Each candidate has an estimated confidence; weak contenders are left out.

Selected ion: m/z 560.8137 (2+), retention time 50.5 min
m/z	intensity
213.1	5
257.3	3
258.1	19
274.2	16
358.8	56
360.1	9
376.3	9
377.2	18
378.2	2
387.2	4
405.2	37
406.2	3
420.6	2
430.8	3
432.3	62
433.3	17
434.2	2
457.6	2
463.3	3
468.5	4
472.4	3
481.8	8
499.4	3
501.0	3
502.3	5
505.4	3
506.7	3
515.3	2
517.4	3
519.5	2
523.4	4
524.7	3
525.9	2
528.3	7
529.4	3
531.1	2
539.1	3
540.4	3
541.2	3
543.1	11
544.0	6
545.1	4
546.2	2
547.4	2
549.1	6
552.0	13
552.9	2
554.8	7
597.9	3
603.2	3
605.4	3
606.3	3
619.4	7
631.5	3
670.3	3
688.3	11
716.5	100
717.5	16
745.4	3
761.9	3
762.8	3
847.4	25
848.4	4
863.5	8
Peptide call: SAVFPGEGK(tmt)
Posterior probability: 0.99
Modifications: a TMT 6/10/11-plex tag on K9
Elemental formula: C48[13C]4H82N11[15N]O15
Monoisotopic mass: 1119.6127 Da
Share of listed intensity explained: 68%
Cleavages seen: 6 of 8
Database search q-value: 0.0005
Protein's organism: Homo sapiens
Precursor neutral mass: 1119.613 Da
Fragment assignments: b3 (258.1); y5^2 (358.8); y1 (376.3); a4 (377.2); b4-18 (387.2); b4 (405.2); b4 13C (406.2); y6^2 (432.3); y2 (433.3); y2 13C (434.2); y7^2 (481.8); b5 (502.3); precursor-18^2 (552.0); y4 (619.4); b7-18 (670.3); b7 (688.3); y5 (716.5); y5 13C (717.5); b8 (745.4); y6 (863.5)

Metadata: This sample is of Homo sapiens origin. Experimental condition: strain: SH-SY5Y; material: cell lysate; extract: streptavidin enrichment of probe-labelled proteins. The digest was prepared with trypsin. Instrument: Orbitrap Fusion Lumos; fragmentation: CID. MS2 resolution: low (0.5 m/z tolerance).